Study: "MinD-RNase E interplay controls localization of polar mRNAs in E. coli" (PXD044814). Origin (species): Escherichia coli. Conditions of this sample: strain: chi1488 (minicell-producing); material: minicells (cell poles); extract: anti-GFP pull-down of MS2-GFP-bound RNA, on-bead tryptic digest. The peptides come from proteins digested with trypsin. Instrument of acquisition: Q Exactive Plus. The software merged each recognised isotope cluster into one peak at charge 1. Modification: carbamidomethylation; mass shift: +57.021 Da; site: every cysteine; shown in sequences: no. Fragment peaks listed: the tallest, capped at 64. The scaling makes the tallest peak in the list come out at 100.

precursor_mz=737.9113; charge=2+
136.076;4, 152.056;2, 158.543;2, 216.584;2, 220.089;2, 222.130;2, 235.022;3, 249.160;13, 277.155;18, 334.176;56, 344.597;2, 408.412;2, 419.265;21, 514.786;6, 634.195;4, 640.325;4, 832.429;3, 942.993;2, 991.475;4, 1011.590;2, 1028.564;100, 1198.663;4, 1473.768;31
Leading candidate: IYGIPVSDVAALEK, probability 90%
Mods: none; Formula: C68H111N15O21; Backbone bonds with an ion: 3 of 13; Source protein: Probable protein kinase UbiB (ubiB, P0A6A1); Neutral mass: 1473.808 Da; Order not fixed by the main ion series: I1-Y2, P5-K14
Peaks accounted for: 136.076 Y immonium; 249.160 a2; 277.155 b2; 334.176 b3; 514.786 y10^2; 1028.564 y10; 1198.663 y12